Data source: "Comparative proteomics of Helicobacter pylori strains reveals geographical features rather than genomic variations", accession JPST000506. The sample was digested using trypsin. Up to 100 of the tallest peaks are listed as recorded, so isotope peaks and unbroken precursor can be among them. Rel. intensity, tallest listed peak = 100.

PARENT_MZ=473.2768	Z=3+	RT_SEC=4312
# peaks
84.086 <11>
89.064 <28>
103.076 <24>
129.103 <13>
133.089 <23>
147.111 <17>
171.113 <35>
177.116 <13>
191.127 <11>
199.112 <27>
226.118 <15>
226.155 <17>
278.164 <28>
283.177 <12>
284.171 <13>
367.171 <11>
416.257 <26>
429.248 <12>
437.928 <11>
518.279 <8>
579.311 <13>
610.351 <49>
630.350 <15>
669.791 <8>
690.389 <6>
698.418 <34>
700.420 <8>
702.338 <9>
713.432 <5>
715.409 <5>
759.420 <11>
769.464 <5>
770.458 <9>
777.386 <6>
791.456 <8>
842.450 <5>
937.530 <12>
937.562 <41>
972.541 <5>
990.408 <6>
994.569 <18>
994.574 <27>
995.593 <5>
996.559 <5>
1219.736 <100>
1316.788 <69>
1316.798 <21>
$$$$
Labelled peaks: 147.111 -> y1, 416.257 -> y4, 698.418 -> y6, 769.464 -> y7, 994.569 -> y9, 1219.736 -> y11, 610.351 -> y11(2+), 1316.788 -> y12, 199.112 -> b2, 129.103 -> y1-H2O, 171.113 -> a2, 226.118 -> int(PQ), 226.155 -> int(PK), 283.177 -> int(PK(cam))
Interpretation: TPPKPQAPK(cam)PATK - likely